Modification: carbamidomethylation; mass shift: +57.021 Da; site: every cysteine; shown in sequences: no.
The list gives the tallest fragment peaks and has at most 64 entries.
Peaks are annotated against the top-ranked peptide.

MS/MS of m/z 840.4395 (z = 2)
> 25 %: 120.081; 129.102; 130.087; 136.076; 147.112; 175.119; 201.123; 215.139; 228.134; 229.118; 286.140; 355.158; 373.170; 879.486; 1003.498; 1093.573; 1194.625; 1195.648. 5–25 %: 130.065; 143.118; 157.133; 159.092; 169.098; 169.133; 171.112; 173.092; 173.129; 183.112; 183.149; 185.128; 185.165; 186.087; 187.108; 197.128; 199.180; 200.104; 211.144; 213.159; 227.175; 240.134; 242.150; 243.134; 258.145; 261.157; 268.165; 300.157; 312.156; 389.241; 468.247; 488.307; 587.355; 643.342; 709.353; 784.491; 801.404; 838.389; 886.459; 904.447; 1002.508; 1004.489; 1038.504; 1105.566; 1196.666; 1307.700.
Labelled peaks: [(147.11, "y1 +K"), (389.24, "y3 +LE"), (488.31, "y4 +V"), (879.49, "y7 +YEV"), (1093.57, "y9 +DV"), (1194.63, "y10 +T"), (1307.70, "y11 +L"), (229.12, "b2 +DL"), (286.14, "b3 +G"), (373.17, "b4 +S"), (801.40, "b8"), (129.10, "y1-H2O"), (130.09, "y1-NH3"), (355.16, "b4-H2O"), (468.25, "b5-H2O"), (201.12, "a2"), (258.15, "a3"), (136.08, "imm. Y")]
Best hit: DLGSLTDVYEVVLEK - 0.99
Molecular formula: C75H122N16O27
Theoretical neutral mass: 1678.8665 Da
Error: -1.2 ppm
Matched intensity: 42%
Cleavages seen: 9 of 14
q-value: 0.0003
Order not fixed by the main ion series: D1-L2, D7-V8, Y9-V11, L13-E14

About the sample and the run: Protease: trypsin.